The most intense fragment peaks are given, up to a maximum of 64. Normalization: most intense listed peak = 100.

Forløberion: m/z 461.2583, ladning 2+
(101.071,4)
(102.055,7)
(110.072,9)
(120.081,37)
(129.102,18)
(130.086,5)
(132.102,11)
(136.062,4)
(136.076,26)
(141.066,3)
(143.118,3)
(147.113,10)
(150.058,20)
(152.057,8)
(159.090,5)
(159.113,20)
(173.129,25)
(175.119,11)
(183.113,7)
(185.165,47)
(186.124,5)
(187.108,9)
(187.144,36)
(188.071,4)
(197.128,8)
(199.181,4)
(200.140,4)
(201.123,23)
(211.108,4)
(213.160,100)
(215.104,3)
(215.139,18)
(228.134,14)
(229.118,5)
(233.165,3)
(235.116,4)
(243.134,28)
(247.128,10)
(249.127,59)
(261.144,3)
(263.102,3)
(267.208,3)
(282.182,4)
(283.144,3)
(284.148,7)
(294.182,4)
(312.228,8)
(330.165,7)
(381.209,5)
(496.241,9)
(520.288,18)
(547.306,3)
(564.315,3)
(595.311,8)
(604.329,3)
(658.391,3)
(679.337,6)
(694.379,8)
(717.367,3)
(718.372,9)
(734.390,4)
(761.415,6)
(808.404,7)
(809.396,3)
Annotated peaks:
147.113: y1
294.182: y2
381.209: y3
496.241: y4
595.311: y5
694.379: y6
228.134: b2
129.102: y1-H2O
130.086: y1-NH3
211.108: b2-NH3
200.140: a2
120.081: imm(F)
Plausible peptides:
1. LNVVDSFK - highly likely, 90%
Bond coverage: 6 of 7
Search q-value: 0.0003
Organism: Saccharomyces cerevisiae
Order not fixed by the main ion series: L1-N2

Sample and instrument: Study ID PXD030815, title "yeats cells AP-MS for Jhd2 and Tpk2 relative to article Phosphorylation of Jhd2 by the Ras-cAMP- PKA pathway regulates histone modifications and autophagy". Sample: Saccharomyces cerevisiae. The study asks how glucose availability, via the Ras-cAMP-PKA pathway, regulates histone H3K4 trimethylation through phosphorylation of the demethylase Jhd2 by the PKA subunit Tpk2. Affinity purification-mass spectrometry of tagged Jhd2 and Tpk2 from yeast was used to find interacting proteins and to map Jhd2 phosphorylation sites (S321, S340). The sample: material: affinity-purified protein complexes from cell lysate; medium: YPD rich medium; time: grown to OD600 1.0; extract: anti-FLAG or IgG bead affinity purification, on-bead trypsin digest. Enzymatic digestion was performed using trypsin. Setup: Q Exactive HF, HCD.